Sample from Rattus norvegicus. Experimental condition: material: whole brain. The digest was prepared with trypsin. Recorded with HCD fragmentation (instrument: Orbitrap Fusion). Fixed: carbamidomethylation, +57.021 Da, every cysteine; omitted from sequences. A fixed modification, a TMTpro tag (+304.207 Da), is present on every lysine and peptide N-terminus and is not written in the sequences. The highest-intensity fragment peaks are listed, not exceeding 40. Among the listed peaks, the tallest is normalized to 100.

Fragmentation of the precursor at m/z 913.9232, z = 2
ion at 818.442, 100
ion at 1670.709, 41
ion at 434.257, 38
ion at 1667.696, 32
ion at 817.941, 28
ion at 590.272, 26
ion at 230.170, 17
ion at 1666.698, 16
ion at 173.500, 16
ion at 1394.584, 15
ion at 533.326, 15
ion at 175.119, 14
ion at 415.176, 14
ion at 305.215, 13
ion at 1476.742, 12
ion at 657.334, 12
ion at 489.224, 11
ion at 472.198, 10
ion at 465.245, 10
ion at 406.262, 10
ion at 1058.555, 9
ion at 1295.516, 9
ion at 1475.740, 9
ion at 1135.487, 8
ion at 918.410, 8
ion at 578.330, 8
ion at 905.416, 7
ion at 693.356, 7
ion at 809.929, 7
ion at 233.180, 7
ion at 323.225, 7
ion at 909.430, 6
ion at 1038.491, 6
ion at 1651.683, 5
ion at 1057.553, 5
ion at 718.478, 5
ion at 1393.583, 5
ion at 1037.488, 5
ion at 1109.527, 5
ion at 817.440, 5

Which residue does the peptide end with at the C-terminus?
Arginine, symbol R.

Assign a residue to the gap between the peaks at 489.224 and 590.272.
Here the gap is 101.048, a match for threonine (T) with its residue mass of 101.048.

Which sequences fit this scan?
EVCSEQAETGPCR (confidence 99%)

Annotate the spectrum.
* 434.257 = b1
* 590.272 = y5
* 533.326 = b2
* 175.119 = y1
* 415.176 = y3-NH3
* 305.215 = intact tag
* 489.224 = y4
* 472.198 = y4-NH3
* 406.262 = a1
* 918.410 = y8
* 693.356 = b3
* 909.430 = b5
* 1038.491 = b6 iso1
* 1393.583 = y12
* 1037.488 = b6

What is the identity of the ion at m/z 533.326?
m/z 533.326 is assigned as b2, that is, the first 2 residues (EV), charge 1+.

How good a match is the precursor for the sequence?
Calculated m/z: 913.9202; error: +3.2 ppm.

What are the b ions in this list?
b1, b2, b3, b5 and b6.

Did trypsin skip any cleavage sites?
It has none.